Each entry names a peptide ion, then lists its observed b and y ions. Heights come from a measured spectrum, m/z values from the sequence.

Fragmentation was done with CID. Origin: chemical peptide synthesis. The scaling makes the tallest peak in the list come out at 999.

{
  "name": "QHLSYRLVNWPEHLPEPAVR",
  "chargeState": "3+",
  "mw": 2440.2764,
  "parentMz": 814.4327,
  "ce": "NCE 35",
  "mz_array": [233.6241, 266.1248, 274.1874, 286.1635, 315.1557, 334.6899, 345.2245, 379.2088, 391.2320, 393.2063, 442.2773, 459.7614, 466.2408, 499.2825, 524.2827, 556.3040, 571.3198, 572.8091, 629.3042, 649.3436, 665.8488, 668.3726, 697.8701, 722.8702, 762.3913, 772.4044, 781.4567, 785.4053, 830.9208, 887.4628, 898.4894, 918.5156, 988.5287, 997.5578, 1032.0447, 1047.5582, 1084.5554, 1111.6007, 1144.6110, 1157.1162, 1297.6801, 1330.6902, 1444.7332, 1523.7754, 1660.8342],
  "intensity_array": [3, 17, 6, 1, 14, 19, 14, 23, 10, 7, 273, 137, 15, 14, 9, 20, 22, 126, 15, 77, 70, 999, 35, 48, 42, 163, 197, 28, 117, 260, 26, 85, 30, 42, 69, 67, 28, 56, 135, 21, 39, 9, 8, 23, 2],
  "ann": ["b4^2", "b2", "y2", "y5^2", "b5^2", "y6^2", "y3", "b3", "y7^2", "b6^2", "y4", "y8^2", "b4", "b8^2", "y9^2", "b9^2", "y5", "y10^2", "b5", "b10^2", "y11^2", "y6", "b11^2", "y12^2", "b12^2", "y13^2", "y7", "b6", "b13^2", "b14^2", "b7", "y8", "y16^2", "b8", "y17^2", "y9", "b18^2", "b9", "y10", "y19^2", "b10", "y11", "y12", "b12", "b13"]
}

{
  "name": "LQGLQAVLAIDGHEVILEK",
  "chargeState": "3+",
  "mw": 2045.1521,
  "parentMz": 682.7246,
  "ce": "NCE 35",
  "mz_array": [242.1499, 276.1554, 299.1714, 389.2395, 412.2554, 434.2504, 462.7611, 502.3235, 520.2745, 540.3140, 576.8166, 611.3511, 612.3351, 658.8697, 668.8772, 710.4196, 718.4114, 723.3910, 730.4345, 753.9299, 772.9252, 817.9592, 823.5036, 829.4672, 867.4935, 874.5013, 886.0093, 903.0120, 924.5149, 950.5306, 1007.6248, 1039.5419, 1122.6517, 1152.6259, 1179.6732, 1223.6631, 1336.7471, 1544.8431],
  "intensity_array": [53, 1, 20, 5, 9, 2, 5, 4, 4, 5, 12, 4, 23, 2, 21, 6, 13, 2, 4, 51, 2, 111, 4, 9, 4, 41, 5, 999, 16, 12, 1, 12, 1, 10, 1, 6, 4, 1],
  "ann": ["b2", "y2", "b3", "y3", "b4", "y7^2", "y8^2", "y4", "y9^2", "b5", "y10^2", "b6", "y11^2", "b13^2", "y12^2", "b7", "y13^2", "b14^2", "y6", "y14^2", "b15^2", "y15^2", "b8", "b16^2", "y7", "y16^2", "b17^2", "y17^2", "y8", "b18^2", "b10", "y9", "b11", "y10", "b12", "y11", "y12", "b15"]
}

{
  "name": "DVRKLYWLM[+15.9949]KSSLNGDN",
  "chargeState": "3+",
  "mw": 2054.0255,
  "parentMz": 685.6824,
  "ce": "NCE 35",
  "mz_array": [215.1026, 248.0877, 250.1530, 305.1092, 371.2037, 388.2267, 419.1521, 481.2664, 491.2189, 499.2987, 532.2361, 611.3260, 612.3828, 619.2682, 706.3002, 722.3323, 762.4056, 775.4461, 818.9476, 834.3952, 875.9691, 904.4798, 920.9724, 961.5254, 961.9933, 970.5065, 981.4306, 1074.6095, 1094.5146, 1221.6449, 1280.5940, 1349.7399, 1436.7719],
  "intensity_array": [48, 56, 15, 57, 71, 42, 120, 272, 44, 89, 87, 962, 441, 999, 90, 41, 204, 257, 669, 208, 451, 681, 294, 928, 928, 43, 268, 83, 98, 32, 5, 5, 5],
  "ann": ["b2", "y2", "b4^2", "y3", "b3", "b6^2", "y4", "b7^2", "y9^2", "b4", "y5", "b9^2", "b5", "y6", "y7", "y12^2", "b12^2", "b6", "b13^2", "y8", "b14^2", "b15^2", "y15^2", "b7", "b16^2", "y16^2", "y9", "b8", "y10", "b9", "y11", "b10", "b11"]
}

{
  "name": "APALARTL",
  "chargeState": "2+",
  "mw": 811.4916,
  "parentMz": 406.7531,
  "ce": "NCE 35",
  "mz_array": [132.1019, 169.0972, 233.1496, 240.1343, 287.1896, 290.6819, 322.7081, 341.2057, 353.2183, 371.2345, 389.2507, 424.2554, 460.2878, 573.3719, 580.3566, 644.4090, 681.4042, 741.4617],
  "intensity_array": [129, 178, 49, 132, 14, 8, 72, 244, 204, 999, 263, 38, 537, 233, 54, 488, 194, 18],
  "ann": ["y1", "b2", "y2", "b3", "y5^2", "b6^2", "y6^2", "b7^2", "b4", "y7^2", "y3", "b5", "y4", "y5", "b6", "y6", "b7", "y7"]
}

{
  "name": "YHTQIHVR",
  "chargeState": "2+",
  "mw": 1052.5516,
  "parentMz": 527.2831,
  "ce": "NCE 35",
  "mz_array": [175.1190, 262.6688, 274.1874, 301.1295, 322.1635, 377.2219, 390.6930, 402.1772, 411.2463, 440.2272, 445.7514, 643.3198, 652.3889, 753.4366, 780.3787, 879.4471],
  "intensity_array": [99, 21, 92, 855, 7, 44, 13, 108, 109, 93, 396, 61, 229, 999, 127, 108],
  "ann": ["y1", "y4^2", "y2", "b2", "b5^2", "y6^2", "b6^2", "b3", "y3", "b7^2", "y7^2", "b5", "y5", "y6", "b6", "b7"]
}